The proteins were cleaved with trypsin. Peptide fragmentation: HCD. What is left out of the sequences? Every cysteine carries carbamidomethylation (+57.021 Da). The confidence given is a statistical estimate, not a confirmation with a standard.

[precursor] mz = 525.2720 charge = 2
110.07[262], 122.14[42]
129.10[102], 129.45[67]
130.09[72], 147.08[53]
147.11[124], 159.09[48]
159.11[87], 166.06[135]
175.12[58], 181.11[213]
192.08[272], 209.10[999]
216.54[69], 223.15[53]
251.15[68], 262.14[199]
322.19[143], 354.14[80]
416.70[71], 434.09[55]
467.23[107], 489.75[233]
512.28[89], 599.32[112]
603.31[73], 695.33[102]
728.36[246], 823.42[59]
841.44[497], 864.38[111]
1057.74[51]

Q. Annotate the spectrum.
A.
y1 147.11
y2 262.14
y4 512.28
y5 599.32
y6 728.36
y7 841.44
y8^2+ 489.75
b2 209.10
b3 322.19
y1-H2O 129.10
y1-NH3 130.09
y7-H2O 823.42
a2 181.11
int(HI-CO) 223.15
int(HI) 251.15
int(ESH) 354.14
int(HIES) 467.23
imm H 110.07

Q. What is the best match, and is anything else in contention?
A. AHIESHLDK 0.99

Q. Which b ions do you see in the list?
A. b2 and b3.